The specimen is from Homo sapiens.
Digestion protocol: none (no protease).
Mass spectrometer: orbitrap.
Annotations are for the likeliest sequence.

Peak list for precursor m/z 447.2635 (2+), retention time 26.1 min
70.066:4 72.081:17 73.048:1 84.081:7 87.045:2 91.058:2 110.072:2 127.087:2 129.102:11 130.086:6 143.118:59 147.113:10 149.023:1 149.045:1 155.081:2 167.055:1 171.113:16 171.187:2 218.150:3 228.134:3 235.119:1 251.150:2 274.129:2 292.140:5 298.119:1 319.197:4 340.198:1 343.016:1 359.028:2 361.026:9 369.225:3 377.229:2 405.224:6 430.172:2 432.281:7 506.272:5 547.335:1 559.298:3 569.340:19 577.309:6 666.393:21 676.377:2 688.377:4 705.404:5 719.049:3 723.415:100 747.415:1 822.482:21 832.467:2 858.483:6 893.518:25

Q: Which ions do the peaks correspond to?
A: {"147.113": "y1", "218.150": "y2", "319.197": "y3", "432.281": "y4", "569.340": "y5", "666.393": "y6", "723.415": "y7", "822.482": "y8", "171.113": "b2", "228.134": "b3", "676.377": "b7", "747.415": "b8", "129.102": "y1-H2O", "130.086": "y1-NH3", "705.404": "y7-H2O", "143.118": "a2", "893.518": "prec", "127.087": "int(GP-CO)", "155.081": "int(GP)", "235.119": "int(PH)", "251.150": "int(HL)", "292.140": "int(GPH)", "405.224": "int(GPHL)", "70.066": "imm P", "72.081": "imm V", "84.081": "imm K-NH3", "110.072": "imm H"}

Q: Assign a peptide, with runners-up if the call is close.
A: AVGPHLTAK, secure